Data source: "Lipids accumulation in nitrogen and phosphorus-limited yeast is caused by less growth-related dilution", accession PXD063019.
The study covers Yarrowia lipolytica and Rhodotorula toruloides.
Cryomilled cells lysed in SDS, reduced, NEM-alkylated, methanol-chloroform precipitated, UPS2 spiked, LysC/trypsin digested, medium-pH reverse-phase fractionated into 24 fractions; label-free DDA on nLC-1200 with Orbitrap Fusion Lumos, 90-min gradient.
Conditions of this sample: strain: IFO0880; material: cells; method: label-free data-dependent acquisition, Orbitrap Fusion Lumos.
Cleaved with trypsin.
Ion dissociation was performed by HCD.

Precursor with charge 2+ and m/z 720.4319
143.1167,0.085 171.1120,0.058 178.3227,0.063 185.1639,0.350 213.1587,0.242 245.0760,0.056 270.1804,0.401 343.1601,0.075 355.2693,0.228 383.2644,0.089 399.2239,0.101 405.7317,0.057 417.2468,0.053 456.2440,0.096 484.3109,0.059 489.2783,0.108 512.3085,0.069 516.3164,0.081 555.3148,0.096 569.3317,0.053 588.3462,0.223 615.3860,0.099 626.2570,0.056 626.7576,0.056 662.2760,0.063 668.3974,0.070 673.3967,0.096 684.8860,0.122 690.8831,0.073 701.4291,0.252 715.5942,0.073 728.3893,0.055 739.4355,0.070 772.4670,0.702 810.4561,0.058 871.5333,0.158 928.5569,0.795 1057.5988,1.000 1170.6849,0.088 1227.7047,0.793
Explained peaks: 489.2783 = y(4)+; 588.3462 = y(5)+; 701.4291 = y(6)+; 772.4670 = y(7)+; 871.5333 = y(8)+; 928.5569 = y(9)+; 1057.5988 = y(10)+; 1170.6849 = y(11)+; 1227.7047 = y(12)+; 213.1587 = b(2)+; 270.1804 = b(3)+; 383.2644 = b(4)+; 512.3085 = b(5)+; 569.3317 = b(6)+; 668.3974 = b(7)+; 739.4355 = b(8)+; 185.1639 = a(2)+; 355.2693 = a(4)+; 484.3109 = a(5)+; 143.1167 = internal GI-CO; 171.1120 = internal GI; 399.2239 = internal VGIE
Matches:
- IVGIEGVAIVNTVR 99%
Modified residues: none; Chemical formula: C64H114N18O19; Calculated mass: 1438.8508 Da; Cleavages seen: 9 of 13; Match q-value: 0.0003; Protein's organism: Rhodotorula toruloides